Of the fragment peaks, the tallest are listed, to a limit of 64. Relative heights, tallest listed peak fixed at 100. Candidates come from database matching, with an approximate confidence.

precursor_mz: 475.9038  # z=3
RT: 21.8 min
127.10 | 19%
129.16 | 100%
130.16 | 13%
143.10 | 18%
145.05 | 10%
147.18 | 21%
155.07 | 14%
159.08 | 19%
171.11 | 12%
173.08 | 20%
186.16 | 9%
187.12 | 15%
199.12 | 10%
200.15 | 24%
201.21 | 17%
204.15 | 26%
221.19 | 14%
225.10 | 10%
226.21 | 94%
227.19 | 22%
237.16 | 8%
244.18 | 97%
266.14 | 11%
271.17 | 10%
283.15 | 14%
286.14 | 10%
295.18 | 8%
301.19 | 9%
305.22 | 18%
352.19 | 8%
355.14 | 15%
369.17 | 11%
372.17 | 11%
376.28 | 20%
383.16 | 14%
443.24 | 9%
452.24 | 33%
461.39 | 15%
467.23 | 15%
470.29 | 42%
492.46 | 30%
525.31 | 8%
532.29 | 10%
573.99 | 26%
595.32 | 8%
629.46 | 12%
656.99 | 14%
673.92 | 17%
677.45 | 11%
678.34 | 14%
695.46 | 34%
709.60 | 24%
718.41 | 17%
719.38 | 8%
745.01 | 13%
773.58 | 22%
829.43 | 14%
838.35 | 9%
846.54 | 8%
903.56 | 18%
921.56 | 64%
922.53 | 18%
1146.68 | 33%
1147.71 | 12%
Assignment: IDDVHQGEGVATGK 0.99
Formula: C59H96N18O23 | Monoisotopic mass: 1424.6896 Da | Precursor mass error: -0.0 ppm | Protein: Cysteine--tRNA ligase (cysS, A0R558) | Protein positions: 173-186 | Organism: Mycolicibacterium smegmatis | Observed mass: 1424.690 Da | Order taken from the database: D2-V4, G9-V10
Labelled peaks:
y(1)-H2O	129.16
y(1)	147.18
y(2)-H2O	186.16
y(2)-NH3	187.12
y(2)	204.15
y(3)	305.22
y(4)	376.28
b(7)++	383.16
b(4)	443.24
b(9)-H2O++	467.23
prec-H2O+++	470.29
y(10)++	492.46
y(6)	532.29
y(13)++	656.99
y(8)	718.41
y(8) isotope	719.38
y(9)-NH3	829.43
y(9)	846.54

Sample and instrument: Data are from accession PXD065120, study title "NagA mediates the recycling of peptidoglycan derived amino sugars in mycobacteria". The analysed material came from Mycolicibacterium smegmatis. Conditions of this sample: material: whole cells; medium: Middlebrook 7H9; time: mid-exponential phase (OD600 0.8); genotype: wild type. Digested with trypsin. Spectra from Orbitrap Fusion. Fragment masses are of low resolution, good to about 0.5 m/z.